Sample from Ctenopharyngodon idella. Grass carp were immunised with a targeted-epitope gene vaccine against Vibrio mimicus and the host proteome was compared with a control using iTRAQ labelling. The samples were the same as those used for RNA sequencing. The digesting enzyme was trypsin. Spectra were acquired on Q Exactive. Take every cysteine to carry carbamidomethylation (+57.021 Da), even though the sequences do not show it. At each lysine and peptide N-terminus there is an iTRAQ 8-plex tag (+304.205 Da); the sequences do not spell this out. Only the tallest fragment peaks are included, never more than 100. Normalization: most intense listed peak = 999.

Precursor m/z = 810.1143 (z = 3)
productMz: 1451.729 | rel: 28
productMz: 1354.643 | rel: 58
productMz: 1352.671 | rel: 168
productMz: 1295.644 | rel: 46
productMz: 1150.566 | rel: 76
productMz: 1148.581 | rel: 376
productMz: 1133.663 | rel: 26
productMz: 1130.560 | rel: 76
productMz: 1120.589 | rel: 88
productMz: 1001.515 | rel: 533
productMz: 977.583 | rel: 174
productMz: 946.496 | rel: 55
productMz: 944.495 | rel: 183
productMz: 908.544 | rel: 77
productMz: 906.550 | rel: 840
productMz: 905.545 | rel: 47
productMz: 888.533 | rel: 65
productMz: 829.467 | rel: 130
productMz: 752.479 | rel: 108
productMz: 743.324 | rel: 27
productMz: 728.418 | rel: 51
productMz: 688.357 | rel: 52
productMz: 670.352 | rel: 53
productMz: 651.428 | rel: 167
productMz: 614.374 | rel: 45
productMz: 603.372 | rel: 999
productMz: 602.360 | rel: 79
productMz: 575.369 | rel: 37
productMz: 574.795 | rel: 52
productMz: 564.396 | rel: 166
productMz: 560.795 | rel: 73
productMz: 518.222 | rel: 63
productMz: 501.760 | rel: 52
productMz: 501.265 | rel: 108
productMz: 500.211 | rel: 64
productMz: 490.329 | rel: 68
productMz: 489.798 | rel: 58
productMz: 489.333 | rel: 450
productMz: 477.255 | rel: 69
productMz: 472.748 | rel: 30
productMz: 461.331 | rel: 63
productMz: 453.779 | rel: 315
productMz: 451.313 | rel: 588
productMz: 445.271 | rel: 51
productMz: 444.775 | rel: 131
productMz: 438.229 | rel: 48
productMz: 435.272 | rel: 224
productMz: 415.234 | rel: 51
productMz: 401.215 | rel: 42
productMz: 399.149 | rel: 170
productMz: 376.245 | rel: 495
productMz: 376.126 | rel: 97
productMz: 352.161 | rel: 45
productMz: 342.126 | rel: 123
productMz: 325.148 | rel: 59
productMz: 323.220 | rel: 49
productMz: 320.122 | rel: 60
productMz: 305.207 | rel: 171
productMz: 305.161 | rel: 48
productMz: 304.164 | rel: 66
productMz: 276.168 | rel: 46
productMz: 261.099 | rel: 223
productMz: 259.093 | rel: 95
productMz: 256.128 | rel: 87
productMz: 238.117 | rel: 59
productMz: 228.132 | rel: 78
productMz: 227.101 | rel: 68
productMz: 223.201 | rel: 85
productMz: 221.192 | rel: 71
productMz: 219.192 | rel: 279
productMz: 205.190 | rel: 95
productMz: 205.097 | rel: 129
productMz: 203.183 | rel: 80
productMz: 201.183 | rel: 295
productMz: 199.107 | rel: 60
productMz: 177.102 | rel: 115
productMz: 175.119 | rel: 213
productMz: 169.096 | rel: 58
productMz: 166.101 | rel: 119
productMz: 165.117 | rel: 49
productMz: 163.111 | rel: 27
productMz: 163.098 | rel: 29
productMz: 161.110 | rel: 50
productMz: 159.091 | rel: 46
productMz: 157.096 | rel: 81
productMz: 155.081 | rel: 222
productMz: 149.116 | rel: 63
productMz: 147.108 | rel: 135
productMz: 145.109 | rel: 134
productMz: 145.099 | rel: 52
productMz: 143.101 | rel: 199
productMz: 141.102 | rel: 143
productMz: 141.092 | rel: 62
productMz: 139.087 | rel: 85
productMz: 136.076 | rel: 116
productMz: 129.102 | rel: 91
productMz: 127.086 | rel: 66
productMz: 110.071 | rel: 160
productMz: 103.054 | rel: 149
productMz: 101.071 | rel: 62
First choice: AINPEN[Deamidated]GFFGVAPGTSLK
Match probability: 0.99
Molecular formula: C97[13C]14H174N26[15N]2O32
Calculated mass: 2427.3259 Da
Matched intensity: 61%
Bonds covered: 15 of 17
Taxon: Ctenopharyngodon idella
Observed mass: 2427.321 Da
Order not fixed by the main ion series: P4-E5, P13-G14
Ion assignments:
- 603.372: b3
- 906.550: y6
- 451.313: y1
- 1001.515: b7
- 376.245: b1
- 489.333: b2
- 1148.581: b8
- 453.779: y6++
- 155.081: internal-PG
- 944.495: b6
- 977.583: y7
- 399.149: internal-PEN[Deamidated]G
- 1352.671: b10
- 651.428: y3
- 564.396: y2
- 141.102: internal-AP-CO
- 444.775: y6-H2O++
- 829.467: b5
- 205.097: internal-GF
- 342.126: internal-PEN[Deamidated]
- 177.102: internal-GF-CO
- 752.479: y4
- 129.102: internal-GV-CO
- 1120.589: a8
- 256.128: internal-PGT
- 157.096: internal-GV
- 228.132: internal-IN
- 1130.560: b8-H2O
- 227.101: internal-PE
- 127.086: internal-PG-CO
- 304.164: internal-FGV
- 888.533: y6-H2O
- 461.331: a2
- 320.122: internal-N[Deamidated]GF
- 199.107: internal-PE-CO
- 238.117: internal-PGT-H2O
- 169.096: internal-AP
- 445.271: y6-NH3++
- 1295.644: b9
- 352.161: internal-GFF
- 575.369: a3
- 1451.729: b11
- 1133.663: y9